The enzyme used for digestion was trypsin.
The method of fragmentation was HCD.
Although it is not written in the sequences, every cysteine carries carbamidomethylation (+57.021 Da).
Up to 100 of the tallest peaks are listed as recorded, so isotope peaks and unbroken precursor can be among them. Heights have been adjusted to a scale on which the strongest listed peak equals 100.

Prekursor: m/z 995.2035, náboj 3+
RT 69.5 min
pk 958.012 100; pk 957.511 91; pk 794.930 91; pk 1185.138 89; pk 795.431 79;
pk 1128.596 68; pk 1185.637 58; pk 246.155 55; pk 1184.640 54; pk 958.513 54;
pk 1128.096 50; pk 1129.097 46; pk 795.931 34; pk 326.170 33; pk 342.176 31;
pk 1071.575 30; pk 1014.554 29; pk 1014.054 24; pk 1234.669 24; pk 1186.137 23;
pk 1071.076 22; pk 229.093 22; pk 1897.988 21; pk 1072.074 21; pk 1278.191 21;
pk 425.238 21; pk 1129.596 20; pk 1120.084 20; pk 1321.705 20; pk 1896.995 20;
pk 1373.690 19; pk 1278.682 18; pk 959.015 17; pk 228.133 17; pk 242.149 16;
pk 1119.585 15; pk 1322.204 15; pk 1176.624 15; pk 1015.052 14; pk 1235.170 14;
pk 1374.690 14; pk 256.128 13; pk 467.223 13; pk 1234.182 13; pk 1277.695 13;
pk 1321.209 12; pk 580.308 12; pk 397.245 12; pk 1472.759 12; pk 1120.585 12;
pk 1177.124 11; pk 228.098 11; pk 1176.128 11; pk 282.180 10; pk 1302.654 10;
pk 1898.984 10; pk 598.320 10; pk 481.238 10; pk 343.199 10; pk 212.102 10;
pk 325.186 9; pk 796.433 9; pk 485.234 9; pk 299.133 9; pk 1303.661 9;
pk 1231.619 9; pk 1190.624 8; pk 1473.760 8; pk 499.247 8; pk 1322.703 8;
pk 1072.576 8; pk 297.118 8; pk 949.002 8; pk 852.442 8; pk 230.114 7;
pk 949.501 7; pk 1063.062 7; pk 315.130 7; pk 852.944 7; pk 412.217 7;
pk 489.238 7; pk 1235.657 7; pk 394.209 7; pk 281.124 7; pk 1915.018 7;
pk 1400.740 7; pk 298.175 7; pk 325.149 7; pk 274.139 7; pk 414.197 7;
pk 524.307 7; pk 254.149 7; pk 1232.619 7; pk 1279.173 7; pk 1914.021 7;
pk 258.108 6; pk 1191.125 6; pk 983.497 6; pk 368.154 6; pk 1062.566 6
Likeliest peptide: LAGTSSVINNLPLDVVAATFNLQRNEAR (prob. 99%)
Modifications: none
Share of listed intensity explained: 81%
Bond coverage: 14 of 27
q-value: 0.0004
Neutral mass: 2982.589 Da
Stretches of unproven order: A2-G3, P12-L13, V15-R24, N25-E26, A27-R28
Peak assignments:
* 246.155 = y(2)
* 489.238 = y(4)
* 794.930 = y(14)^2
* 852.442 = y(15)^2
* 1914.021 = y(17)
* 1014.054 = y(18)^2
* 1071.076 = y(19)^2
* 1128.096 = y(20)^2
* 1184.640 = y(21)^2
* 1234.182 = y(22)^2
* 1277.695 = y(23)^2
* 1321.209 = y(24)^2
* 957.511 = y(27)^3
* 242.149 = b(3)
* 343.199 = b(4)
* 983.497 = y(8)-17
* 1231.619 = y(10)-17
* 1302.654 = y(11)-17
* 1373.690 = y(12)-17
* 1472.759 = y(13)-17
* 1896.995 = y(17)-17
* 949.002 = y(17)-17^2
* 1062.566 = y(19)-17^2
* 1119.585 = y(20)-17^2
* 1176.128 = y(21)-17^2
* 325.186 = b(4)-18
* 412.217 = b(5)-18
* 499.247 = b(6)-18
* 598.320 = b(7)-18
* 212.102 = AGT-18 internal
* 228.133 = IN internal
* 229.093 = NN internal
* 230.114 = AGT internal
* 256.128 = SSV-18 internal
* 274.139 = SSV internal
* 297.118 = NEA-18 internal
* 315.130 = NEA internal
* 326.170 = PLD internal
* 342.176 = INN internal
* 425.238 = PLDV internal
* 524.307 = PLDVV internal
* 795.431 = y(14)^2 M+1
* 795.931 = y(14)^2 M+2
* 796.433 = y(14)^2 M+3
* 852.944 = y(15)^2 M+1
* 949.501 = y(17)-17^2 M+1
* 1014.554 = y(18)^2 M+1
* 1015.052 = y(18)^2 M+2
* 1063.062 = y(19)-17^2 M+1
* 1071.575 = y(19)^2 M+1
* 1072.074 = y(19)^2 M+2
* 1072.576 = y(19)^2 M+3
* 1120.084 = y(20)-17^2 M+1
* 1120.585 = y(20)-17^2 M+2
* 1128.596 = y(20)^2 M+1
* 1129.097 = y(20)^2 M+2
* 1129.596 = y(20)^2 M+3
* 1176.624 = y(21)-17^2 M+1
* 1177.124 = y(21)-17^2 M+2
* 1185.138 = y(21)^2 M+1
* 1185.637 = y(21)^2 M+2
* 1186.137 = y(21)^2 M+3
* 1232.619 = y(10)-17 M+1
* 1278.191 = y(23)^2 M+1
* 1278.682 = y(23)^2 M+2
* 1279.173 = y(23)^2 M+3
* 1303.661 = y(11)-17 M+1
* 1321.705 = y(24)^2 M+1
* 1322.204 = y(24)^2 M+2
* 1322.703 = y(24)^2 M+3
* 1374.690 = y(12)-17 M+1
* 1473.760 = y(13)-17 M+1
* 1897.988 = y(17)-17 M+1
* 1898.984 = y(17)-17 M+2
* 1915.018 = y(17) M+1